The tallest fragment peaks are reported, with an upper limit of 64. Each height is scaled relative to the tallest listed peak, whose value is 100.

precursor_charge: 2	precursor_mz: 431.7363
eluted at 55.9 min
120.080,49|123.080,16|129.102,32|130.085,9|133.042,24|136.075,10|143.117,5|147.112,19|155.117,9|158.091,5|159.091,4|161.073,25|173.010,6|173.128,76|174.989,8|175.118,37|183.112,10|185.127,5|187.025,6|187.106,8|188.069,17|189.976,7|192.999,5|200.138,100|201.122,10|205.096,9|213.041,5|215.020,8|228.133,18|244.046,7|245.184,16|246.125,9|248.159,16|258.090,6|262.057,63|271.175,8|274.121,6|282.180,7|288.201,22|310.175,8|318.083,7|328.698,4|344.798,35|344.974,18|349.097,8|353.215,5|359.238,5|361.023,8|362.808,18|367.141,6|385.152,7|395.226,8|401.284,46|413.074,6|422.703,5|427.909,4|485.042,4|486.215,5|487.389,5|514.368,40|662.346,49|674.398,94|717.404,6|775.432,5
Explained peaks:
- y1, 175.12
- y2, 288.20
- y3, 401.28
- y4, 514.37
- y5, 674.40
- b3, 349.10
- y1-NH3, 158.09
- y2-NH3, 271.18
- a2, 161.07
- imm C(cam), 133.04
Assignment: GMC(+57.02)LLLR [almost certain]
Modifications: carbamidomethylation on C3
Chemical formula: C36H67N11O9S2
Error: +1.8 ppm
Intensity explained: 28%
Bonds covered: 5 of 6
Order not fixed by the main ion series: G1-M2

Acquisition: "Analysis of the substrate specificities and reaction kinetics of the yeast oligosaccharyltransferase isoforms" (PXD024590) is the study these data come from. The biological source of the sample is Saccharomyces cerevisiae. The study compares the two isoforms of the yeast oligosaccharyltransferase complex, containing either Ost3p or Ost6p, purified from engineered strains that express only one isoform. Mass spectrometry of the purified complexes measured glycosylation site occupancy (after EndoH treatment) and site-specific glycan profiles on the complex glycoproteins Stt3p, Wbp1p and Ost1p. Kinetic assays with synthetic peptides and lipid-linked oligosaccharides were done separately by UPLC. Sample conditions: strain: BY4742 derivative; material: purified oligosaccharyltransferase complex; genotype: OST3 complex only (ost6 deletion, OST3 overexpression, OST4-1D4 tag); extract: tryptic peptides, EndoH deglycosylated. Enzymatic digestion was performed using trypsin. The measurements used Q Exactive as the mass spectrometer and HCD for fragmentation.